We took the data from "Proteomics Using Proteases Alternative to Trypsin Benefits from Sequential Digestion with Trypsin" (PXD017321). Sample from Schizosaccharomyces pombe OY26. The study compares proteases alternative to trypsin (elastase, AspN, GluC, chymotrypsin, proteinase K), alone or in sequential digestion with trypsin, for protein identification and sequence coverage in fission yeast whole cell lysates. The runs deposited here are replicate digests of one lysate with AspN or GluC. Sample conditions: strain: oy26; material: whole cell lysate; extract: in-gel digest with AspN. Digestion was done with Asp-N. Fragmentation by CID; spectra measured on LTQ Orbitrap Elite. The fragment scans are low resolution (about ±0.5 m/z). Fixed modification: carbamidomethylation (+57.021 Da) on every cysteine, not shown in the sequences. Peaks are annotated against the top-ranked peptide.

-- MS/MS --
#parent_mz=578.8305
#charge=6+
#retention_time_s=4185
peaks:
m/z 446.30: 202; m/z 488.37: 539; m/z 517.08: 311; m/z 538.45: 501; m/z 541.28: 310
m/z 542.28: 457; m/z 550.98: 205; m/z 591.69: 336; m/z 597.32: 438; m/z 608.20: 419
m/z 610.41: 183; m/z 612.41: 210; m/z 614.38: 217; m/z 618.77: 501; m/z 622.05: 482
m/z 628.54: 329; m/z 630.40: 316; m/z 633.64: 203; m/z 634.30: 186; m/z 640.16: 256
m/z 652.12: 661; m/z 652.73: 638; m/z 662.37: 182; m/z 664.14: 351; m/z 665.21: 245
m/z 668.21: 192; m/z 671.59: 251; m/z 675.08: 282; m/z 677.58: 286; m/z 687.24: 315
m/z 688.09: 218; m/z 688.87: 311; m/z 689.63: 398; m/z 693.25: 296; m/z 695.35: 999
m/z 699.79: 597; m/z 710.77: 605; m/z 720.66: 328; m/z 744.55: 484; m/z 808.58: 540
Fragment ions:
488.37 y4
630.40 y6
622.05 b11^2
808.58 b15^2
Suggested sequence: DESRRKWGGGIMGGKTQALLAKRAKAAAATVRL
Confidence in the match: highly likely, 90%
Modifications: none
Theoretical neutral mass: 3466.9419 Da
Error: -0.7 ppm
Intensity explained: 13%
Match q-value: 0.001
Protein: Large ribosomal subunit protein eL8 (rpl8, O13672)
Residues: 227-259
Taxon: Schizosaccharomyces pombe